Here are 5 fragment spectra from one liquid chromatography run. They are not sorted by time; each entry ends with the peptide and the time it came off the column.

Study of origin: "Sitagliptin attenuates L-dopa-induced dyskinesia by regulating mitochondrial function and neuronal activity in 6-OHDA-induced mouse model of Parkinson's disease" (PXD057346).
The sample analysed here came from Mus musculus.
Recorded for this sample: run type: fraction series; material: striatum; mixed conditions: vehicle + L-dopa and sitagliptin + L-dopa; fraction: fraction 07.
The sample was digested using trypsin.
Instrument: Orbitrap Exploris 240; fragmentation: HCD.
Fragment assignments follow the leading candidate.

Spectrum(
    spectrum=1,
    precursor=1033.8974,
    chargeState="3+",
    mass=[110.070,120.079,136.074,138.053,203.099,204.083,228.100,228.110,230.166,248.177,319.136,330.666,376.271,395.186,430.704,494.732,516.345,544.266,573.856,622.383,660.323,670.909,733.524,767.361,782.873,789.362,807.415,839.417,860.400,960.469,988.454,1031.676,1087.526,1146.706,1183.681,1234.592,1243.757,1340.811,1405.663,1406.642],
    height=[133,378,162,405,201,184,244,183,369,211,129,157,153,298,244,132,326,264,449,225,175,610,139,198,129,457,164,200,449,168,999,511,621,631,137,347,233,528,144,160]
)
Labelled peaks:
y1 +K[TMT6plex]	376.271
y2 +K[TMT6plex]	733.524
y5 +AQV	1031.676
y5^2+	516.345
y6 +N[Deamidated]	1146.706
y6^2+	573.856
y7 +P	1243.757
y7^2+	622.383
y8 +P	1340.811
y8^2+	670.909
b4	660.323
b5 +E	789.362
b6 +A	860.400
b7 +Q	988.454
b8 +V	1087.526
b9 +F	1234.592
b11 +GN	1405.663
FGN internal	319.136
immonium F	120.079
tag ion	230.166
Hits:
* [TMT6plex]-AAC[Carbamidomethyl]QEAQVFGNQLIPPN[Deamidated]AQVK[TMT6plex]K[TMT6plex] (prob. 0.99)
Elution time: 73.6 minutes

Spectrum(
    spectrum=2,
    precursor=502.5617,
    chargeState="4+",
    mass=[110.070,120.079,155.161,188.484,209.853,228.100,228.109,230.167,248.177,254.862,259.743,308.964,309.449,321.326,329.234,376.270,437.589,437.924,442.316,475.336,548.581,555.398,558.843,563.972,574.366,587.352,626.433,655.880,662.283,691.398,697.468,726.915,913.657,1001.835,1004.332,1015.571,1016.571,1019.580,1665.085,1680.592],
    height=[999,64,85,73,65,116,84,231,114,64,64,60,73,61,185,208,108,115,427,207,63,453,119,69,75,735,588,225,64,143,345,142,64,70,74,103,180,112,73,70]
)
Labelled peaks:
y1 +K[TMT6plex]	376.270
y2 +V	475.336
y8^2+	558.843
y9^2+ +G	587.352
y10^2+ +H	655.880
y10^3+	437.589
y11^2+ +A	691.398
y12^2+ +A	726.915
b1 +[TMT6plex]-V	329.234
b2 +L	442.316
b3 +I	555.398
b4 +A	626.433
b5 +A	697.468
immonium H	110.070
tag ion	230.167
y10^3+ isotope	437.924
Hits:
* [TMT6plex]-VLIAAHGN[Deamidated]SLRGIVK[TMT6plex] (prob. 0.90)
Elution time: 57.6 minutes

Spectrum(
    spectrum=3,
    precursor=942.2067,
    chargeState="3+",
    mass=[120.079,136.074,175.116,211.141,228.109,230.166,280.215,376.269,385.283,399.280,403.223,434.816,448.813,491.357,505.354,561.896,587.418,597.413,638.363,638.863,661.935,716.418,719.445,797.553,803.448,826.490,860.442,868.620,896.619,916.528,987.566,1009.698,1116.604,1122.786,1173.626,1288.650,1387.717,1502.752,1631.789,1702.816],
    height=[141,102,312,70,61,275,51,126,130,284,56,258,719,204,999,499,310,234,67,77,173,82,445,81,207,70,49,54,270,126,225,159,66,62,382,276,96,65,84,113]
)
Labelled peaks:
y1 +R	175.116
y3 +LN[Deamidated]	403.223
y6 +TLV	716.418
y7 +S	803.448
y8 +L	916.528
y9 +A	987.566
y10 +E	1116.604
y11 +G	1173.626
y12 +D	1288.650
y13 +V	1387.717
y14 +D	1502.752
y15 +E	1631.789
y16 +A	1702.816
b1 +[TMT6plex]-K[TMT6plex]	587.418
b3 +PL	797.553
b3^2+	399.280
b4 +V	896.619
b4^2+	448.813
b5 +I	1009.698
b5^2+	505.354
b6 +I	1122.786
b6^2+	561.896
b7^2+ +A	597.413
b8^2+ +E	661.935
b9^2+ +D	719.445
b11^2+ +VD	826.490
a4	868.620
PL internal	211.141
tag ion	230.166
Hits:
* [TMT6plex]-K[TMT6plex]PLVIIAEDVDGEALSTLVLN[Deamidated]R (prob. 0.95)
Elution time: 115.1 minutes

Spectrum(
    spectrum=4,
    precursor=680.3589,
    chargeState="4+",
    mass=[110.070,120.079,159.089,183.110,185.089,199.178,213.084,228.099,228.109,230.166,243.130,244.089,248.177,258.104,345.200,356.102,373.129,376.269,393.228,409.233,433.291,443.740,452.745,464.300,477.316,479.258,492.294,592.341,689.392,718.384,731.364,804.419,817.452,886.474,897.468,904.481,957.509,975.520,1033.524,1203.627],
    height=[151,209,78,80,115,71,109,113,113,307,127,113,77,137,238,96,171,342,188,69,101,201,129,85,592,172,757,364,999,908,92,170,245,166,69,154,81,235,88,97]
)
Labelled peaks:
y1 +K[TMT6plex]	376.269
y2 +T	477.316
y3 +D	592.341
y4 +P	689.392
y4^2+	345.200
y5 +D	804.419
b1 +[TMT6plex]-Y	393.228
b2 +V	492.294
b4 +PE	718.384
b5 +V	817.452
b6 +S	904.481
b7 +A	975.520
b9 +LD	1203.627
b6-H2O	886.474
b7-H2O	957.509
a2	464.300
DP-CO internal	185.089
DP internal	213.084
EI internal	243.130
DQ internal	244.089
QE internal	258.104
DQE internal	373.129
tag ion	230.166
Hits:
* [TMT6plex]-YVPEVSALDQEIIEVDPDTK[TMT6plex] (prob. 0.99)
Elution time: 104.7 minutes

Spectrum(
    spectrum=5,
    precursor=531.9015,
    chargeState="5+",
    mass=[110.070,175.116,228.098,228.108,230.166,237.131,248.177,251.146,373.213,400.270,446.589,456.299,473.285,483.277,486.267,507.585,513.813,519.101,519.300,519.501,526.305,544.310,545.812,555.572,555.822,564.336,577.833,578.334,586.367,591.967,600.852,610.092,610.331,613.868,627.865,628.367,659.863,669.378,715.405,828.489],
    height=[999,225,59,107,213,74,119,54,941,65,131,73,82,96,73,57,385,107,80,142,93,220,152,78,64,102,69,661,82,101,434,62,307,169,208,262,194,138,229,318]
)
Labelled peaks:
y1 +R	175.116
y3 +PT	373.213
y7^2+	544.310
y8^2+ +L	600.852
y9^2+ +H	669.378
y9^3+	446.589
b2 +[TMT6plex]-LG	400.270
b6^2+	545.812
b7^2+ +E	610.331
b8^2+ +V	659.863
precursor-CH4SO^5+	519.101
VH internal	237.131
HL internal	251.146
K[TMT6plex]N[Deamidated] internal	473.285
IK[TMT6plex]D internal	586.367
EIK[TMT6plex]D internal	715.405
immonium H	110.070
tag ion	230.166
precursor-CH4SO^5+ isotope	519.300
precursor-CH4SO^5+ 2nd isotope	519.501
Hits:
* [TMT6plex]-LGM[Oxidation]AK[TMT6plex]N[Deamidated]EVHLEIK[TMT6plex]DPTR (prob. 0.95)
Elution time: 53.3 minutes